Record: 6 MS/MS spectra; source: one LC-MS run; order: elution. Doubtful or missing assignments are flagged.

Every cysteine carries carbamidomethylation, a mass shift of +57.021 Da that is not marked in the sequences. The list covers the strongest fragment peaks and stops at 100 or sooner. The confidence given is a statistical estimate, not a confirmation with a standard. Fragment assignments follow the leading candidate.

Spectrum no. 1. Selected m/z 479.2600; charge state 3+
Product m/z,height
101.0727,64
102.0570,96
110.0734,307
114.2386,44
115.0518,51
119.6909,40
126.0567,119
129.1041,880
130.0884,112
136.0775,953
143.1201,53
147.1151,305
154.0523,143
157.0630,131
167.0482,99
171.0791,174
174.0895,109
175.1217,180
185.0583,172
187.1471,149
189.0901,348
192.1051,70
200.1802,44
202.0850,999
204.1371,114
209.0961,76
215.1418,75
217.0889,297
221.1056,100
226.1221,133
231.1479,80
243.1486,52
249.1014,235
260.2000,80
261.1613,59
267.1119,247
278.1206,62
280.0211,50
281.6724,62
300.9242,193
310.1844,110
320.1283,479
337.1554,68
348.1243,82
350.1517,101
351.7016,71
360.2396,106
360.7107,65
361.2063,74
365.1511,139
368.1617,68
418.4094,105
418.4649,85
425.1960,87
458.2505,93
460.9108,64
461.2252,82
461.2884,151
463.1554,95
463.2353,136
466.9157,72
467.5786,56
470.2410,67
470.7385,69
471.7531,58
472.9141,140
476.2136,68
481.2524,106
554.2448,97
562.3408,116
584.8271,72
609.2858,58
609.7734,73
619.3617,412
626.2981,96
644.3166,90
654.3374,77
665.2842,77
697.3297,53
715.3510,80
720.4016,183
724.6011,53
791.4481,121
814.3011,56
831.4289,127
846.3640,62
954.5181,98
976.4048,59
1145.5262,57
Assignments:
175.12  y1 +R
360.24  y3 +GK
461.29  y4 +T
231.15  y4(2+)
562.34  y5 +T
281.67  y5(2+)
619.36  y6 +G
310.18  y6(2+)
720.40  y7 +T
360.71  y7(2+)
791.45  y8 +A
954.52  y9 +Y
584.83  y11(2+) +TL
267.11  b2 +EH
368.16  b3 +T
481.25  b4 +L
644.32  b5 +Y
715.35  b6 +A
351.70  y7-18(2+)
249.10  b2-18
350.15  b3-18
463.24  b4-18
626.30  b5-18
697.33  b6-18
102.06  a1
472.91  precursor-18(3+)
110.07  imm(H)
136.08  imm(Y)
Leading candidate: EHTLYATGTTGKR as its M+1 isotope (confidence 99%)

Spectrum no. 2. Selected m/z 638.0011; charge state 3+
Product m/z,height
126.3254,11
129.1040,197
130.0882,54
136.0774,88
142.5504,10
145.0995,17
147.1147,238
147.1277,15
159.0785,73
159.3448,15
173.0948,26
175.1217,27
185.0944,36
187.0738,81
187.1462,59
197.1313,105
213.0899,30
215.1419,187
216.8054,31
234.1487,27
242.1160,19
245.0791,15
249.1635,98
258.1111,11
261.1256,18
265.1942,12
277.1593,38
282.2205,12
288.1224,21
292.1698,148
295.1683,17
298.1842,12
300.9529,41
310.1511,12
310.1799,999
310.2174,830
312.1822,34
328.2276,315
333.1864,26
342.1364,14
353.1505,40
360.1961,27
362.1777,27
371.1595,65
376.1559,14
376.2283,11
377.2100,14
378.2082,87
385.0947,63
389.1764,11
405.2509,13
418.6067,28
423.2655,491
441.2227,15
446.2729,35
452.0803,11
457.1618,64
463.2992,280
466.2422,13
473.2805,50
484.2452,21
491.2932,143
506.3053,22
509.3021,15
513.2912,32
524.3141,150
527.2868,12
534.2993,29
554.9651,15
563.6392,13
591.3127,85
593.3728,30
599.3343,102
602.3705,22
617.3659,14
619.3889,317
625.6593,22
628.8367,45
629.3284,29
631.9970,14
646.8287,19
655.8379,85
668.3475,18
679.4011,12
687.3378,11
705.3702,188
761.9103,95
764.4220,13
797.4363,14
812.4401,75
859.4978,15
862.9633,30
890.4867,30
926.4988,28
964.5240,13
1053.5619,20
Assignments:
175.12  y1 +R
312.18  y2 +H
441.22  y3 +E
668.35  y5 +NI
1053.56  y9
527.29  y9(2+)
591.31  y11(2+) +GA
655.84  y12(2+) +E
705.37  y13(2+) +V
761.91  y14(2+) +I
812.44  y15(2+) +T
862.96  y16(2+) +T
187.07  b2 +DA
288.12  b3 +T
389.18  b4 +T
646.83  y12-18(2+)
371.16  b4-18
484.25  b5-18
159.08  a2
632.00  precursor-17(3+)
Leading candidate: DATTIVEGAGAKENIEHR as its M+1 isotope (confidence 90%)

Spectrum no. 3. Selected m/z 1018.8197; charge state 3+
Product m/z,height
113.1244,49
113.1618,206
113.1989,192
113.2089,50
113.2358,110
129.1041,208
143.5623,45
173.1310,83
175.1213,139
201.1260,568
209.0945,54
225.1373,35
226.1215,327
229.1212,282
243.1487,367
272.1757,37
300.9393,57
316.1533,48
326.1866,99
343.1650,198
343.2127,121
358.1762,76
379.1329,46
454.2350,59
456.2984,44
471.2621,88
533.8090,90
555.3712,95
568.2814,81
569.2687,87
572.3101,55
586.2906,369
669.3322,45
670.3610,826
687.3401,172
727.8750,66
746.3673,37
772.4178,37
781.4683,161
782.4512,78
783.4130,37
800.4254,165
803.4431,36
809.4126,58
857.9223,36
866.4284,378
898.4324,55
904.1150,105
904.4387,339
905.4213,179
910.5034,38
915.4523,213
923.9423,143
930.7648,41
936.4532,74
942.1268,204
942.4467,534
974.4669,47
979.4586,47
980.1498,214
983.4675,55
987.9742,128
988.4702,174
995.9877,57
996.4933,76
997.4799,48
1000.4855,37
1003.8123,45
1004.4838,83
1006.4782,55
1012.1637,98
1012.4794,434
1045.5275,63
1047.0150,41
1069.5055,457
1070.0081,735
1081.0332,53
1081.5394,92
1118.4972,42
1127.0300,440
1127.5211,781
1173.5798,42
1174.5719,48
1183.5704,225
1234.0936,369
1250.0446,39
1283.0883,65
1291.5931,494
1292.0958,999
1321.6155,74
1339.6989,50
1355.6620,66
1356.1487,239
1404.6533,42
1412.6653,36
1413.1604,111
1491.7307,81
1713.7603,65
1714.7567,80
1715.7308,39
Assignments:
175.12  y1 +R
343.21  y3 +PA
456.30  y4 +L
555.37  y5 +V
781.47  y7 +PE
910.50  y8 +E
533.81  y9(2+) +R
670.36  y12(2+) +GSE
727.88  y13(2+) +D
809.41  y14(2+) +Y
866.43  y15(2+) +N
923.94  y16(2+) +D
987.97  y17(2+) +Q
1069.51  y18(2+) +Y
1127.03  y19(2+) +D
1183.57  y20(2+) +I
1234.09  y21(2+) +T
1291.59  y22(2+) +D
1355.66  y23(2+) +K
1412.67  y24(2+) +N
229.12  b2 +DI
343.17  b3 +N
471.26  b4 +K
586.29  b5 +D
687.34  b6 +T
800.43  b7 +I
915.45  b8 +D
1321.62  b11 +YQD
1713.76  b14 +NYD
326.19  y3-17
857.92  y15-17(2+)
979.46  y17-17(2+)
1118.50  y19-17(2+)
1283.09  y22-17(2+)
454.24  b4-17
568.28  b5-18
569.27  b5-17
669.33  b6-18
898.43  b8-17
201.13  a2
1012.48  precursor-17(3+)
243.15  int NK
358.18  int NKD
988.47  y17(2+)+i
1070.01  y18(2+)+i
1292.10  y22(2+)+i
1413.16  y24(2+)+i
1714.76  b14+i
Leading candidate: DINKDTIDYQDNYDGSEREPEVLPAR as its M+2 isotope (confidence 98%)

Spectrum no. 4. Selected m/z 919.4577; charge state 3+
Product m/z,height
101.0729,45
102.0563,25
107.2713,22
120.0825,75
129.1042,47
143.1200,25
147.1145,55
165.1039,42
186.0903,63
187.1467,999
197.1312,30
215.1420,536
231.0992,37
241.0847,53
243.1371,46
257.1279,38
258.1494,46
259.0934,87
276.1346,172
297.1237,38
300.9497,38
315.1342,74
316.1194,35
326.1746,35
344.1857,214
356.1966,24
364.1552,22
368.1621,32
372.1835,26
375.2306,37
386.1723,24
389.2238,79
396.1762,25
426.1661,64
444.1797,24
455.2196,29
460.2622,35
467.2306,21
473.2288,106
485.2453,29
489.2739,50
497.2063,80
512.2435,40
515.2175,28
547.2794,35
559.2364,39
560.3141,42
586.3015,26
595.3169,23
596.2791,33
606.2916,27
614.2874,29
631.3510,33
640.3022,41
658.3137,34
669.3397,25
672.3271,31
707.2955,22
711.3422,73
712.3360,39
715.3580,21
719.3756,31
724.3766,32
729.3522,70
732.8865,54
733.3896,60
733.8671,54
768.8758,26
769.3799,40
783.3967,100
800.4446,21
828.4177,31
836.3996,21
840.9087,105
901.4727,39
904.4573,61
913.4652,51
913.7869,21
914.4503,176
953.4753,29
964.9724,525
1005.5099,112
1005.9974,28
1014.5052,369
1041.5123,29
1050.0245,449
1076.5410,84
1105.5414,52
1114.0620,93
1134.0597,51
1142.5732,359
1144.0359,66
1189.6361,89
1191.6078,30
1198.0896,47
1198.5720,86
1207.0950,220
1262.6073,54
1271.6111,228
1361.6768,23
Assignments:
147.11  y1 +K
375.23  y3 +VE
489.27  y4 +N
560.31  y5 +A
631.35  y6 +A
669.34  y13(2+)
733.87  y14(2+) +E
783.40  y15(2+) +V
840.91  y16(2+) +D
914.45  y17(2+) +F
964.97  y18(2+) +T
1014.51  y19(2+) +V
1050.02  y20(2+) +A
1114.06  y21(2+) +Q
1142.57  y22(2+) +G
1207.10  y23(2+) +E
1271.61  y24(2+) +E
215.14  b2 +TL
344.19  b3 +E
473.23  b4 +E
658.31  b6 +GQ
729.35  b7 +A
828.42  b8 +V
1076.54  b10 +TF
129.10  y1-18
258.15  y2-18
1005.51  y19-18(2+)
1006.00  y19-17(2+)
1041.51  y20-17(2+)
1105.54  y21-17(2+)
1134.06  y22-17(2+)
1198.09  y23-18(2+)
1198.57  y23-17(2+)
1262.61  y24-18(2+)
197.13  b2-18
326.17  b3-18
455.22  b4-18
512.24  b5-18
640.30  b6-18
711.34  b7-18
187.15  a2
913.79  precursor-17(3+)
186.09  int GQ
243.14  int LE
257.13  int GQA
297.12  int EGQ-18
315.13  int EGQ
316.12  int EEG
356.20  int GQAV
364.16  int TFD
372.18  int LEE
386.17  int EGQA
444.18  int EEGQ
101.07  imm(Q)
102.06  imm(E)
120.08  imm(F)
Leading candidate: TLEEGQAVTFDVED[Dehydrated]GNRGPQAANVEK (confidence 75%)

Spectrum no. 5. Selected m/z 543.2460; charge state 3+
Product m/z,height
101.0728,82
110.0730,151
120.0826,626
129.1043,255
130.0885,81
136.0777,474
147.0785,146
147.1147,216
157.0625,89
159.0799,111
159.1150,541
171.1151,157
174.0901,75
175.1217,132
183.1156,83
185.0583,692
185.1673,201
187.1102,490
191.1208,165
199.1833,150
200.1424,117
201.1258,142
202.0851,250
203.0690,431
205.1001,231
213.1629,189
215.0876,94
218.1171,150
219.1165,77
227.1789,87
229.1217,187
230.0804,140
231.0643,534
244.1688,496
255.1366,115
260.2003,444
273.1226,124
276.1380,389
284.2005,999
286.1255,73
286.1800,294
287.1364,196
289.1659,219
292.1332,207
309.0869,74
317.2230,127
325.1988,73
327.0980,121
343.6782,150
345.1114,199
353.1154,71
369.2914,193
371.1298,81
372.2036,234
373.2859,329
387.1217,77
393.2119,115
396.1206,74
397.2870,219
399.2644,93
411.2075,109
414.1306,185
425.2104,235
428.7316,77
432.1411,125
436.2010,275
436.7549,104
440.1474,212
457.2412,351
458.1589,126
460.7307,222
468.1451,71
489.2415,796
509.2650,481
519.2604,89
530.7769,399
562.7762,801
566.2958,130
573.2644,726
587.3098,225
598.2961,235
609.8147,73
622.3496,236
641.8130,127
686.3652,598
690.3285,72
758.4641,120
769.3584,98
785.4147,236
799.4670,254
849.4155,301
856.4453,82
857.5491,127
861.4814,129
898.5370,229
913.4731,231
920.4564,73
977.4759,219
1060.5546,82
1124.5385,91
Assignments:
175.12  y1 +R
289.17  y3 +GG
436.20  y4 +M[Oxidation]
573.26  y5 +H
287.14  y5(2+)
343.68  y6(2+) +L
849.42  y7 +Y
425.21  y7(2+)
920.46  y8 +A
460.73  y8(2+)
977.48  y9 +G
489.24  y9(2+)
1124.54  y10 +F
562.78  y10(2+)
598.30  y11(2+) +A
641.81  y12(2+) +S
231.06  b2 +DD
345.11  b3 +N
432.14  b4 +S
372.20  y4-64
509.27  y5-64
255.14  y5-64(2+)
622.35  y6-64
785.41  y7-64
393.21  y7-64(2+)
428.73  y8-64(2+)
913.47  y9-64
457.24  y9-64(2+)
530.78  y10-64(2+)
566.30  y11-64(2+)
609.81  y12-64(2+)
327.10  b3-18
414.13  b4-18
203.07  a2
273.12  int NSA
276.14  int AFG
292.13  int GAY
110.07  imm(H)
120.08  imm(F)
136.08  imm(Y)
Leading candidate: DDNSAFGAYLHM[Oxidation]GGR as its M+1 isotope (confidence 99%)

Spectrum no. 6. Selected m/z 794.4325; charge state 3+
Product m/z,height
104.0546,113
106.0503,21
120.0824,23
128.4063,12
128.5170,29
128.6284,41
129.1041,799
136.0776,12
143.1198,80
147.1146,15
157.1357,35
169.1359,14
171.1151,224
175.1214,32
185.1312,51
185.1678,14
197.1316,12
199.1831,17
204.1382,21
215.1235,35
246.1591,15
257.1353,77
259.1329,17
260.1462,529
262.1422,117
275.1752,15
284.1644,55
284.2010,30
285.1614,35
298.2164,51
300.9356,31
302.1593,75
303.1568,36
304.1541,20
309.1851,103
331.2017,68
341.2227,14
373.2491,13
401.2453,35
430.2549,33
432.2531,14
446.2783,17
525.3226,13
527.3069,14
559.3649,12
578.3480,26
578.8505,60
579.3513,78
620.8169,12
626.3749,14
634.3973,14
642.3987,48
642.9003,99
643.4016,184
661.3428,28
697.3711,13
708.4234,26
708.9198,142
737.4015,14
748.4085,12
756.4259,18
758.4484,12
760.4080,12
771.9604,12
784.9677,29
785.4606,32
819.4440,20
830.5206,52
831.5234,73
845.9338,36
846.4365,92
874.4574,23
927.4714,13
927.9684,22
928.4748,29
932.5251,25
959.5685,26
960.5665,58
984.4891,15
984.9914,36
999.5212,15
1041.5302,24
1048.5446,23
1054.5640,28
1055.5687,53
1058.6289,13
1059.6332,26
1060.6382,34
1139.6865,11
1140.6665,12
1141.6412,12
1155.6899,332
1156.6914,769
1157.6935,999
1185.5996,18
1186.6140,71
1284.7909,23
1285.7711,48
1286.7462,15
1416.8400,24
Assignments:
147.11  y1 +K
331.20  y3 +PS
661.34  y6 +GCI
760.41  y7 +V
874.46  y8 +N
1048.54  y19(2+)
171.12  b2 +VA
284.20  b3 +I
129.10  y1-18
143.12  a2
Leading candidate: VAIVEKEHIGGVCLNVGCIPSK as its M+2 isotope (confidence 50%)

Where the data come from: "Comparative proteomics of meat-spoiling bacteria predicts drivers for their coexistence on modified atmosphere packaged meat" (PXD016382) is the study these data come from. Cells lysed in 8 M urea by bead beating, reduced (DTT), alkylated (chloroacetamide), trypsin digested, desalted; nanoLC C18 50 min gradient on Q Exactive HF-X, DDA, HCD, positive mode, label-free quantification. Conditions of this sample: material: bacterial cells; medium: meat simulation medium; time: exponential growth phase. The digesting enzyme was trypsin. Precursors were fragmented using HCD; instrument: Q Exactive HF-X.